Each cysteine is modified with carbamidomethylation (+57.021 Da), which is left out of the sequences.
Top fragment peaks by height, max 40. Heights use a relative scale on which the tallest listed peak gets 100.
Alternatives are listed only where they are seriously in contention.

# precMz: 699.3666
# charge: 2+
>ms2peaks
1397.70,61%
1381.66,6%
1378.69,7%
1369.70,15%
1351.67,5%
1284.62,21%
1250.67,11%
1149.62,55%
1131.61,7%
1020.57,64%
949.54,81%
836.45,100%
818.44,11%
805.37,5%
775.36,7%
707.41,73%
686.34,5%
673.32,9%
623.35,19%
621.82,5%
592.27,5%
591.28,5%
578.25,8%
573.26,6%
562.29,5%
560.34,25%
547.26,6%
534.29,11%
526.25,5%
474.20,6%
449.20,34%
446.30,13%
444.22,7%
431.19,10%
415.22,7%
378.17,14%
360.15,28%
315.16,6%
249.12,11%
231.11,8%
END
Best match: FTEALEFNTVVK (confidence 99%)
Chemical formula: C65H100N14O20
Monoisotopic mass: 1396.7238 Da
Precursor mass error: -3.7 ppm
Organism: Homo sapiens
Measured neutral mass: 1396.719 Da
Peaks accounted for: 446.30 [y(4)], 560.34 [y(5)], 707.41 [y(6)], 836.45 [y(7)], 949.54 [y(8)], 1020.57 [y(9)], 1149.62 [y(10)], 1250.67 [y(11)], 249.12 [b(2)], 378.17 [b(3)], 449.20 [b(4)], 562.29 [b(5)], 818.44 [y(7)-18], 1131.61 [y(10)-18], 231.11 [b(2)-18], 360.15 [b(3)-18], 431.19 [b(4)-18], 673.32 [b(6)-18], 534.29 [a(5)], 315.16 [int. NTV], 415.22 [int. TEAL]

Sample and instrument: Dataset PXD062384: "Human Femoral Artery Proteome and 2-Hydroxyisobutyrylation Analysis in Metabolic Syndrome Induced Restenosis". The sample was taken from Homo sapiens. The study examines how metabolic syndrome relates to restenosis after stenting in peripheral arterial disease, profiling the proteome and lysine 2-hydroxyisobutyrylation (Khib) in human femoral artery tissue. Whole-proteome and Khib-modified peptide analyses were performed on restenotic vessels from patients with and without metabolic syndrome. The proteins were cleaved with trypsin. Data acquired on timsTOF Pro. Fragment m/z values are singly charged equivalents where a charge could be assigned, and as recorded otherwise.